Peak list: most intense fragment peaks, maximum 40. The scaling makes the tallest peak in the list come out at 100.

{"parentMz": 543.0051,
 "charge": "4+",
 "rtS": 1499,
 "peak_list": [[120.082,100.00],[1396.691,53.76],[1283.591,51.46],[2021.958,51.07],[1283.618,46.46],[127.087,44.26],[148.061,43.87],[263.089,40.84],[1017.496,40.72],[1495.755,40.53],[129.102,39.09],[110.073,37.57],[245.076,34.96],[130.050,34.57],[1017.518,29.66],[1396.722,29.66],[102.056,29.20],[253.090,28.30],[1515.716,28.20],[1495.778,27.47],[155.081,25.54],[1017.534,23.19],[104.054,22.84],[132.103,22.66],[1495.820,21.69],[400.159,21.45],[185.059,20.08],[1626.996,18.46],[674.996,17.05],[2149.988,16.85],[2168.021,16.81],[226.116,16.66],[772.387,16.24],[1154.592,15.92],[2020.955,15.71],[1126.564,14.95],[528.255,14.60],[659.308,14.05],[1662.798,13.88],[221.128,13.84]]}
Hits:
1. GPSSDKALTFMKDHFLMDE 90%
Mass error: -0.2 ppm; Share of listed intensity explained: 45%; Bonds covered: 5 of 18; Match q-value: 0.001; Taxon: Homo sapiens
Peak labels:
- E immonium, 102.056
- M immonium, 104.054
- H immonium, 110.073
- F immonium, 120.082
- a2, 127.087
- y1-H2O, 130.050
- y1, 148.061
- b2, 155.081
- y2-H2O, 245.076
- y2, 263.089
- int. DHF, 400.159
- int. KDHF, 528.255
- b14, 1515.716
- b15, 1662.798
- b18, 2021.958

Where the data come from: Taxon: Homo sapiens. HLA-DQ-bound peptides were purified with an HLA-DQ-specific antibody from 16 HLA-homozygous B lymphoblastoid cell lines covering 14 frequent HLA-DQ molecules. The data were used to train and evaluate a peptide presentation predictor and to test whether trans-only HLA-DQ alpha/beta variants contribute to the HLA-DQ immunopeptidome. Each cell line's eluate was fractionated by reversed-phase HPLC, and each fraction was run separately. Sample details: run type: fraction series; strain: IHW09004; material: HLA-homozygous B lymphoblastoid cells; medium: RPMI with 15% fetal bovine serum and sodium pyruvate; extract: HLA-DQ-bound peptides (SPVL3 antibody affinity eluate); fraction: RP-HPLC fraction 24. Take into account that no protease digestion was applied to these peptides. What were the spectra measured on? TripleTOF 5600.